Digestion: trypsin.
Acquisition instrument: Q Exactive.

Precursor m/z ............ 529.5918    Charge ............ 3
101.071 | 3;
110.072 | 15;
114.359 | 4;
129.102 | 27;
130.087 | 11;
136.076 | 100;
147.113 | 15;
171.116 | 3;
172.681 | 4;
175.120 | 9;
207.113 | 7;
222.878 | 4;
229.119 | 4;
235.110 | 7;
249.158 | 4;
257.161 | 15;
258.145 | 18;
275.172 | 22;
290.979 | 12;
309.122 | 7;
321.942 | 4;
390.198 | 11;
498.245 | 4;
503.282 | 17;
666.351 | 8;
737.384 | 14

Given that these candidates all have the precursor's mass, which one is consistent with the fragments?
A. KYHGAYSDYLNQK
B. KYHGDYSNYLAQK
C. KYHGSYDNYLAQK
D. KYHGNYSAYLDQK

D - KYHGNYSAYLDQK.

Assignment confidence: almost certain
Ion assignments:
- 101.07: imm Q
- 110.07: imm H
- 129.10: y1-H2O
- 130.09: y1-NH3
- 136.08: imm Y
- 147.11: y1
- 207.11: AY-CO internal
- 229.12: LD internal
- 235.11: AY internal
- 257.16: y2-H2O
- 258.15: y2-NH3
- 275.17: y2
- 390.20: y3
- 503.28: y4
- 666.35: y5
- 737.38: y6